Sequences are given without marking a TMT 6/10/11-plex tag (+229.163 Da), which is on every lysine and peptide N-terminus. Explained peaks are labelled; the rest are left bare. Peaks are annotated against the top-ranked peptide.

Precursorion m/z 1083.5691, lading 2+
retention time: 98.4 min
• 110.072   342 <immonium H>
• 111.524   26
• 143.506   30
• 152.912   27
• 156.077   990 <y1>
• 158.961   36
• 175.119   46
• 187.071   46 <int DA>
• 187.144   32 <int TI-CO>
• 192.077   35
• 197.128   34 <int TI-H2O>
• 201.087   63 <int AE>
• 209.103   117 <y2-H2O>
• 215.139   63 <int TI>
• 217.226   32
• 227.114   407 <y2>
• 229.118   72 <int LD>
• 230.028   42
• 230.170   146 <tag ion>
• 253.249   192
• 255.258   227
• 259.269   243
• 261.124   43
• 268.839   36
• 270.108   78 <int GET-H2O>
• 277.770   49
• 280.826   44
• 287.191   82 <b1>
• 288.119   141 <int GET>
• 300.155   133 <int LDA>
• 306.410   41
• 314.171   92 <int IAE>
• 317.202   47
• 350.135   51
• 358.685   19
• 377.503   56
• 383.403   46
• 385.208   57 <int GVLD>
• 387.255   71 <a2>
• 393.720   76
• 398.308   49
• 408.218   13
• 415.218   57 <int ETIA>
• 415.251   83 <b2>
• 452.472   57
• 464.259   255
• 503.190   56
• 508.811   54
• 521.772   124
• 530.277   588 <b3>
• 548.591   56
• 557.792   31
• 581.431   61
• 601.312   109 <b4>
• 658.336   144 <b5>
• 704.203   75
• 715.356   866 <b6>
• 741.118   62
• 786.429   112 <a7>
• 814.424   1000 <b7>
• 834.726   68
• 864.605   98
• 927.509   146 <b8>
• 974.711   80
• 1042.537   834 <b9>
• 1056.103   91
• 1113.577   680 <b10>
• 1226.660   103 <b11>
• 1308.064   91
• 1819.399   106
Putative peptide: GQDAGGVLDAIGETIAEIAH (confidence 99%)
Modifications: only the fixed ones
Cleavages seen: 13 of 19
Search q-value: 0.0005
Observed mass: 2165.124 Da
Peptide ends: one end was not made by the enzyme

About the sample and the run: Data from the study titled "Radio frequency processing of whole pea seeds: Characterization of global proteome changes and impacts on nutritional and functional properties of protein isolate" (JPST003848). Taxon: Lathyrus oleraceus subsp. oleraceus. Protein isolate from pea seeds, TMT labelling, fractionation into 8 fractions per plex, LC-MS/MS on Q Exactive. Conditions of this sample: material: seed protein isolate. Protease for the digest: trypsin. Mass spectrometer: Q Exactive.